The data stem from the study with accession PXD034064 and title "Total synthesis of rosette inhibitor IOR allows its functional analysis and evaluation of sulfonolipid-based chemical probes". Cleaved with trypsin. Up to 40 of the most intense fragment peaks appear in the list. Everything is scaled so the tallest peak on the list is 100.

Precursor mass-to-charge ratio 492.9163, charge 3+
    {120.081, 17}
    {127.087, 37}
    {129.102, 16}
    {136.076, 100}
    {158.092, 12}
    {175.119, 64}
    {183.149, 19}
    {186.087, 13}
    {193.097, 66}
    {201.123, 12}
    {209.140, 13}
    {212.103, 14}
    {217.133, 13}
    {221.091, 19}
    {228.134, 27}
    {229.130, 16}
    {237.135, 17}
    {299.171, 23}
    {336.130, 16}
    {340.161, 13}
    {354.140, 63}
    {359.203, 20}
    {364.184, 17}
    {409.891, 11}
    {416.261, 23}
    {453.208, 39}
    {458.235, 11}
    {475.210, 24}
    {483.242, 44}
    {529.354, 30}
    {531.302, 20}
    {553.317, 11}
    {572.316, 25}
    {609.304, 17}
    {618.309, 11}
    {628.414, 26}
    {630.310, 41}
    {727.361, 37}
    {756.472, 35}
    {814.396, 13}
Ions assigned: 175.119 y1 +R, 483.242 y4 +GNH, 630.310 y5 +F, 727.361 y6 +P, 364.184 y6 2+, 814.396 y7 +S, 354.140 b3 +SEH, 453.208 b4 +V, 158.092 y1-NH3, 336.130 b3-H2O, 120.081 immonium F
Peptide candidates: {"SEHVPISPFGNHR": "99%"}
Calculated monoisotopic mass: 1475.7270 Da
Mass error: +0.1 ppm
Backbone bonds with an ion: 7 of 12
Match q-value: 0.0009
Observed mass: 1475.727 Da
Order not shown by the fragments: S1-H3, P5-I6, G10-H12